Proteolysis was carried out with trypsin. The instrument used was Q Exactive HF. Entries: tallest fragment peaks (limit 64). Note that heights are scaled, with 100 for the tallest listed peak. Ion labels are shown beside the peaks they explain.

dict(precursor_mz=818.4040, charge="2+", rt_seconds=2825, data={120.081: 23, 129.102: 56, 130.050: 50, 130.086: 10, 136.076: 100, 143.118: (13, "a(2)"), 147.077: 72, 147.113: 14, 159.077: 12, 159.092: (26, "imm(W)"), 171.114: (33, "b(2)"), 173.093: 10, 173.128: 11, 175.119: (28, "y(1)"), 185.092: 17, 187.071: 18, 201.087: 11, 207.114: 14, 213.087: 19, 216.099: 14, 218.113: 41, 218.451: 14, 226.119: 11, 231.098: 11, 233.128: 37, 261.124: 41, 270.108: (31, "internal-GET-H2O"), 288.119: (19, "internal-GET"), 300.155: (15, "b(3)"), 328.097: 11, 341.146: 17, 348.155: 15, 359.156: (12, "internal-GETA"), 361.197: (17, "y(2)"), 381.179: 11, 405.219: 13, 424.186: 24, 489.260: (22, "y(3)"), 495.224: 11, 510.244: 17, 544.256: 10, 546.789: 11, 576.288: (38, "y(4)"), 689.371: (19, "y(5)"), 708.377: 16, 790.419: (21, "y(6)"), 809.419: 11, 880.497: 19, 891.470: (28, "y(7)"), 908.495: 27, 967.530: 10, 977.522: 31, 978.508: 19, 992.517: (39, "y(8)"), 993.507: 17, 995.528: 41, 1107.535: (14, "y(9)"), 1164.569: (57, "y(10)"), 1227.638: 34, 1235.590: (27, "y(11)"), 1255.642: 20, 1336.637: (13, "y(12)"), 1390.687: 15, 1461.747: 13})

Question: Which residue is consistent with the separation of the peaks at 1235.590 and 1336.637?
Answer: With a residue mass of 101.048, threonine (T) matches the gap of 101.047.

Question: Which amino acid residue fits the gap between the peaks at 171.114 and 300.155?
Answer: A residue mass of 129.043, that of glutamate (E), matches the observed gap of 129.041.

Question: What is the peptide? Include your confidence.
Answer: IGETAGDTTTLSQWR [99%]

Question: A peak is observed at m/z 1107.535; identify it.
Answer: The peak at m/z 1107.535 belongs to y(9), i.e. the last 9 residues (DTTTLSQWR), charge 1+.

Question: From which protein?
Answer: Glycosyl hydrolase, putative (AFUA_4G00390, Q4W962, Aspergillus fumigatus), residues 23 to 37.

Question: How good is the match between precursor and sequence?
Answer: The calculated m/z equals 818.4023; accordingly, the error equals +2.1 ppm.